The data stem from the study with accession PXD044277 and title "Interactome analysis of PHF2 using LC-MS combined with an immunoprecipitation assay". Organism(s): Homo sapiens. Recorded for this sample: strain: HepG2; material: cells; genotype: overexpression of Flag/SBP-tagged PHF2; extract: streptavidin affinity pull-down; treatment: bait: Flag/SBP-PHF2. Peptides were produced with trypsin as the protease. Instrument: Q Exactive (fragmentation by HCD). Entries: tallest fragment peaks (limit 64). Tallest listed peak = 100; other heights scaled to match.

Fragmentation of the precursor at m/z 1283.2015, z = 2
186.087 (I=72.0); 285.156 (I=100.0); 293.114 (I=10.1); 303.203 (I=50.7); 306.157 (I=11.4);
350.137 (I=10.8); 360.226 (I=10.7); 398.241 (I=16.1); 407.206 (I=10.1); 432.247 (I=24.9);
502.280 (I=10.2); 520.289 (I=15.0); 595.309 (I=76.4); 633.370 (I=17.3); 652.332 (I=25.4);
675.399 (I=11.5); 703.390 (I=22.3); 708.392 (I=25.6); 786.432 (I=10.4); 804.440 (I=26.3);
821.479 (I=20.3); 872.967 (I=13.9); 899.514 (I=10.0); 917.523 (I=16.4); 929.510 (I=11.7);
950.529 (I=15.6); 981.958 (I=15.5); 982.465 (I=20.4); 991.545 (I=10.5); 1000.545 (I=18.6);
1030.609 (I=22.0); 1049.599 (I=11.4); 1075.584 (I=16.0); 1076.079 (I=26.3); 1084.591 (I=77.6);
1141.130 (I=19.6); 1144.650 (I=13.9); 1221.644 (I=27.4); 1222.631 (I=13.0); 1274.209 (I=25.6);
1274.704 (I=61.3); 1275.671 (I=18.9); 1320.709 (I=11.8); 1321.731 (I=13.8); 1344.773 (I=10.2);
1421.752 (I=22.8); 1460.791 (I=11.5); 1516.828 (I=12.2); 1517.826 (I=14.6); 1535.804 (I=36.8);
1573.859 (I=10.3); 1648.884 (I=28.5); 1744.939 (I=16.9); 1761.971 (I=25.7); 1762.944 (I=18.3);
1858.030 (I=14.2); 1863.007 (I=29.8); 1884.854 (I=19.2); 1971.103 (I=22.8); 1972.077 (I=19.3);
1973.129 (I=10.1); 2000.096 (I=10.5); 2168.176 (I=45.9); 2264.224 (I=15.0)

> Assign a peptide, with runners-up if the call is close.
GQVLPAHTLLNTVD[Carbamidomethyl]VELIYEGVK
Conf.: 0.90
Other possibilities: none

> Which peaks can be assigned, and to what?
{"303.203": "y3", "432.247": "y4", "595.309": "y5", "708.392": "y6", "821.479": "y7", "950.529": "y8", "1049.599": "y9", "1221.644": "y10", "1320.709": "y11", "1421.752": "y12", "1535.804": "y13", "1648.884": "y14", "1761.971": "y15", "1863.007": "y16", "2000.096": "y17", "1000.545": "y17^2", "2168.176": "y19", "1084.591": "y19^2", "1141.130": "y20^2", "186.087": "b2", "285.156": "b3", "398.241": "b4", "703.390": "b7", "804.440": "b8", "917.523": "b9", "1030.609": "b10", "1144.650": "b11", "1344.773": "b13", "1516.828": "b14", "1744.939": "b16", "872.967": "b16^2", "1858.030": "b17", "929.510": "b17^2", "1971.103": "b18", "991.545": "y17-H2O^2", "1075.584": "y19-H2O^2", "1076.079": "y19-NH3^2", "2264.224": "y20-NH3", "786.432": "b8-H2O", "899.514": "b9-H2O", "675.399": "a7", "1274.209": "parent-H2O^2", "1274.704": "parent-NH3^2", "293.114": "internal-YE", "306.157": "internal-PAH", "350.137": "internal-YEG", "407.206": "internal-PAHT", "520.289": "internal-PAHTL", "633.370": "internal-PAHTLL", "1517.826": "b14+i"}

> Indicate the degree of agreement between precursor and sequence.
m/z calculated: 1283.1998. Resulting error: +1.3 ppm.

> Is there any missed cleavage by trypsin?
No, none.

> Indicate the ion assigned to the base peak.
m/z 285.156 is labelled b3, which refers to the first 3 residues (GQV), charge 1+.